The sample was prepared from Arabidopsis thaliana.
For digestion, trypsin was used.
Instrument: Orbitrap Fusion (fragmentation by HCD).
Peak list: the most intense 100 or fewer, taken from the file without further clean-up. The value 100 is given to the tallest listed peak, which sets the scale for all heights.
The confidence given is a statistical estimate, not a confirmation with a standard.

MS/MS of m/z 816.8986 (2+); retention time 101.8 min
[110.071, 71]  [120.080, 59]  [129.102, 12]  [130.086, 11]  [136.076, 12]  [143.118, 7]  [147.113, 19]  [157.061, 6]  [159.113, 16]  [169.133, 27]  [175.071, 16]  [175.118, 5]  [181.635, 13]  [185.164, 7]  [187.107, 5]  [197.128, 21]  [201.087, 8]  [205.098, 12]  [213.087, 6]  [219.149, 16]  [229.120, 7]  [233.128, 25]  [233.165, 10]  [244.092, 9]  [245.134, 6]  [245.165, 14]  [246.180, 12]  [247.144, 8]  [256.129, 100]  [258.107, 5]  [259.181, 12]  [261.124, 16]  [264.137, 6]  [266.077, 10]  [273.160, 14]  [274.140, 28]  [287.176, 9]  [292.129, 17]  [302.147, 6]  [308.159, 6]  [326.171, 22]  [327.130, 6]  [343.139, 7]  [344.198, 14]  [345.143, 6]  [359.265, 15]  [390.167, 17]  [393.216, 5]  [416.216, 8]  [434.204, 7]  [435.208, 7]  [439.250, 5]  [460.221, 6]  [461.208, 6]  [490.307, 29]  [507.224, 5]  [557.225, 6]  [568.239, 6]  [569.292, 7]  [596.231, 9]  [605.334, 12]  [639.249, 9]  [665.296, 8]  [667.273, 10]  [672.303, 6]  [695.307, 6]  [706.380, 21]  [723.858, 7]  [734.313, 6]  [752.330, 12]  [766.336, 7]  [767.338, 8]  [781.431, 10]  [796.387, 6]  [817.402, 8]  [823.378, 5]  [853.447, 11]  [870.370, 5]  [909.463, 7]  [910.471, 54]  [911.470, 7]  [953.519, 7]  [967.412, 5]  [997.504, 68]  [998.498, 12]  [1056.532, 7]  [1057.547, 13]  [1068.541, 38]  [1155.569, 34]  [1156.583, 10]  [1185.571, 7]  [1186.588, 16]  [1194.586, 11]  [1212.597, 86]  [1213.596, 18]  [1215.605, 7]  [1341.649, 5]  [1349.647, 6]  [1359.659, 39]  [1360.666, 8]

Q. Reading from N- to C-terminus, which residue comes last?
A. Lysine, written K.

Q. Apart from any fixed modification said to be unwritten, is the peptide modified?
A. None to report.

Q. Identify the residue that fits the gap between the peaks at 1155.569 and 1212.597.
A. The observed gap, 57.028, agrees with the residue mass of glycine (G), 57.021.

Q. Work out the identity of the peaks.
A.
147.113,y1 +K
246.180,y2 +V
359.265,y3 +L
490.307,y4 +M
605.334,y5 +D
706.380,y6 +T
853.447,y7 +F
910.471,y8 +G
997.504,y9 +S
1068.541,y10 +A
1155.569,y11 +S
1212.597,y12 +G
1359.659,y13 +F
175.071,b2 +SS
274.140,b3 +V
129.102,y1-18
130.086,y1-17
1194.586,y12-18
1341.649,y13-18
157.061,b2-18
256.129,b3-18
460.221,b5-18
159.113,int(SV-28)
187.107,int(SV)
205.098,int(FG)
219.149,int(VF-28)
245.134,int(ML)
247.144,int(VF)
292.129,int(FGS)
344.198,int(MLV)
461.208,int(TDML)
120.080,imm(F)
911.470,y8 iso1
1156.583,y11 iso1
1213.596,y12 iso1
1360.666,y13 iso1

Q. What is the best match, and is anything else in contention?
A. SSVFGSASGFTDMLVK
Conf.: 99%

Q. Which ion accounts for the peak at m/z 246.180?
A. Ion y2 is the peak at m/z 246.180: the last 2 residues (VK), charge 1+.

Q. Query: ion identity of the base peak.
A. The signal at m/z 256.129 corresponds to b3-18, namely the first 3 residues (SSV), charge 1+ after loss of water.

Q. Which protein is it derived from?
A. 110 kDa U5 small nuclear ribonucleoprotein component CLO (CLO, Q9LNC5), residues 435 to 450 (not unique: other genes encoding it, 9).

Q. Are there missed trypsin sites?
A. Missed cleavages: none.